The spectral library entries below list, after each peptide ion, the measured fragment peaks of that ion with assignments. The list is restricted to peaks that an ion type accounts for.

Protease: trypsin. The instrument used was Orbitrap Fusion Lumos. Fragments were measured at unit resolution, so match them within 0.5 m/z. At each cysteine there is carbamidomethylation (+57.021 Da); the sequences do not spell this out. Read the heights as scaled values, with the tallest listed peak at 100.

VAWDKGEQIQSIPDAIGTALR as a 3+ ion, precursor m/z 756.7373
457.4  14 [y9^2]
517.3  10 [y5]
557.5  4 [y11^2]
572.4  4 [a5]
578.5  4 [b10^2]
630.5  5 [y6]
683.5  4 [y7-H2O]
701.4  13 [y7]
816.6  8 [y8]
895.6  4 [y9-H2O]
913.6  100 [y9]
1027.6  17 [b9]
1113.7  11 [y11]
1242.7  7 [b11]
ID confidence: high

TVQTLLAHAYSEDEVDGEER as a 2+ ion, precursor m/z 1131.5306
412.3  11 [b4-H2O]
430.2  14 [b4]
490.3  45 [y4]
525.4  16 [b5-H2O]
543.4  8 [b5]
656.4  8 [b6]
704.4  9 [y6]
709.5  8 [b7-H2O]
727.5  8 [b7]
768.6  12 [y13^2]
803.9  8 [y14^2]
833.4  21 [y7]
864.5  15 [b8]
917.2  11 [y16^2]
935.6  19 [b9]
948.5  12 [y8]
967.5  9 [y17^2]
1022.7  11 [y18-H2O^2]
1031.7  10 [y18^2]
1098.7  8 [b10]
1122.8  15 [precursor-H2O^2]
1164.5  32 [y10]
1327.6  60 [y11]
1398.7  76 [y12]
1535.7  100 [y13]
1606.7  86 [y14]
1719.8  42 [y15]
1772.9  15 [b16]
1833.0  13 [y16]
1934.0  9 [y17]
ID confidence: high

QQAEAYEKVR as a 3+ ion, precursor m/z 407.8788
175.1  13 [y1]
239.3  7 [b2-H2O]
240.1  25 [b2-NH3]
257.3  12 [b2 or y2-NH3]
266.1  6 [y4^2]
274.2  18 [y2]
310.3  8 [b3-H2O]
311.3  13 [b3-NH3]
347.8  33 [y5^2]
383.4  67 [y6^2]
448.0  25 [y7^2]
483.5  41 [y8^2]
510.3  53 [b5-H2O]
513.3  22 [y4-H2O]
531.3  100 [y4]
673.3  18 [b6-H2O]
694.4  65 [y5]
765.5  63 [y6]
802.4  7 [b7-H2O]
894.5  12 [y7]
ID confidence: high

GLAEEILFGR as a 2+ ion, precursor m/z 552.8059
171.1  18 [b2]
232.2  9 [y2]
242.1  13 [b3]
343.3  7 [a4]
371.2  7 [b4]
379.3  24 [y3]
482.3  8 [b5-H2O]
492.4  52 [y4]
524.3  8 [y9^2]
544.1  9 [precursor-H2O^2]
605.4  41 [y5]
613.4  8 [b6]
716.4  6 [y6-H2O]
734.5  71 [y6]
845.6  8 [a8 or y7-H2O]
863.5  71 [y7]
934.5  100 [y8]
ID confidence: high